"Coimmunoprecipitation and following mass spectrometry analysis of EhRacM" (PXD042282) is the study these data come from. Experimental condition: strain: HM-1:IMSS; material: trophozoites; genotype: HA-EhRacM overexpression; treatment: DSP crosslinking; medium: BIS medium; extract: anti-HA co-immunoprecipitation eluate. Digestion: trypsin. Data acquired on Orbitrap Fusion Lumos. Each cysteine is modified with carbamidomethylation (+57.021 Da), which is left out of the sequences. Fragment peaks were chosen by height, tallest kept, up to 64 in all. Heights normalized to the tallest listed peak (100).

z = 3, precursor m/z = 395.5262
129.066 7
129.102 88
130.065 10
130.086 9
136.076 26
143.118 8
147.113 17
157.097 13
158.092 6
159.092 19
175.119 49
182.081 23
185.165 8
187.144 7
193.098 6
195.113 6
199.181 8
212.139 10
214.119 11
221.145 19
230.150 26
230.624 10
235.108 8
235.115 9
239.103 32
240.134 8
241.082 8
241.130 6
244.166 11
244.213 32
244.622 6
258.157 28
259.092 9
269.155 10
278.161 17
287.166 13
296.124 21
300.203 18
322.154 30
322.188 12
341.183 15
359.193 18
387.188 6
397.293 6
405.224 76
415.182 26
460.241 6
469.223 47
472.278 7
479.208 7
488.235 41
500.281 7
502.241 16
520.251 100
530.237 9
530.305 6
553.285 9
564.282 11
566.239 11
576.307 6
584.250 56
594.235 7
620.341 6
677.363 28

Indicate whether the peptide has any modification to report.
Yes. Modification entry: oxidation on M8.

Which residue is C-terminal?
Residue: arginine (R).

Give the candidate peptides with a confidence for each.
1. TKEEIDFM[+15.9949]R (99%)

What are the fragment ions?
175.119 y1 +R, 322.154 y2 +M[+15.9949], 469.223 y3 +F, 235.115 y3++, 584.250 y4 +D, 230.150 b2 +TK, 359.193 b3 +E, 488.235 b4 +E, 244.622 b4++, 158.092 y1-NH3, 258.157 y2-CH4SO, 405.224 y3-CH4SO, 520.251 y4-CH4SO, 566.239 y4-H2O, 212.139 b2-H2O, 341.183 b3-H2O, 460.241 a4, 387.188 internal-KEE